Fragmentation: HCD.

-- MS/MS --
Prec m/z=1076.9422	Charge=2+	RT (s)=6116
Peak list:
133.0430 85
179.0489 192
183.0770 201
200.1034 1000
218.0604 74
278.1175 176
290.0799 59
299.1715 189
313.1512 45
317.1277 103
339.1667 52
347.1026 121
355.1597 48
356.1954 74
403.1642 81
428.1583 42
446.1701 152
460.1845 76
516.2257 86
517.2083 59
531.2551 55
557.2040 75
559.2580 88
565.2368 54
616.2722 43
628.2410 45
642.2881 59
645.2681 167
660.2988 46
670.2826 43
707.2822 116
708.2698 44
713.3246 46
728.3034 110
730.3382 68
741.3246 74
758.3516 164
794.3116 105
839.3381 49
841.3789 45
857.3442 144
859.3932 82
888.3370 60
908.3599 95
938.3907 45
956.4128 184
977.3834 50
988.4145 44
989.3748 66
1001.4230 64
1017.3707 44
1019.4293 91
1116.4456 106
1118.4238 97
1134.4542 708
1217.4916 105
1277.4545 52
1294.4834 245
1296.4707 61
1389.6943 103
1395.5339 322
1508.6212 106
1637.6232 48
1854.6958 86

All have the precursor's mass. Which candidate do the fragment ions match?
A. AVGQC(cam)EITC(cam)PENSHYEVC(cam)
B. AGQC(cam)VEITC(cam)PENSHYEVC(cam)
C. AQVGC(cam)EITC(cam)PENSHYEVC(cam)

AQVGC(cam)EITC(cam)PENSHYEVC(cam), labeled C. How many b and y ions does each candidate match? 16 for A, 15 for B and 19 for C.

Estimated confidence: confident
Peak identities: 179.0489: y1 +C(cam), 278.1175: y2 +V, 707.2822: y5 +HYE, 794.3116: y6 +S, 908.3599: y7 +N, 1134.4542: y9 +PE, 1294.4834: y10 +C(cam), 1395.5339: y11 +T, 1508.6212: y12 +I, 1854.6958: y15 +GC(cam)E, 200.1034: b2 +AQ, 299.1715: b3 +V, 356.1954: b4 +G, 516.2257: b5 +C(cam), 645.2681: b6 +E, 758.3516: b7 +I, 859.3932: b8 +T, 1019.4293: b9 +C(cam), 938.3907: b16^2+, 1116.4456: y9-18, 1277.4545: y10-17, 183.0770: b2-17, 339.1667: b4-17, 628.2410: b6-17, 741.3246: b7-17, 1001.4230: b9-18, 218.0604: int(GC(cam)), 290.0799: int(C(cam)E), 317.1277: int(VGC(cam)), 347.1026: int(GC(cam)E), 403.1642: int(C(cam)EI), 446.1701: int(VGC(cam)E), 460.1845: int(GC(cam)EI), 517.2083: int(SHYE), 565.2368: int(PENSH), 728.3034: int(PENSHY), 133.0430: imm. C(cam)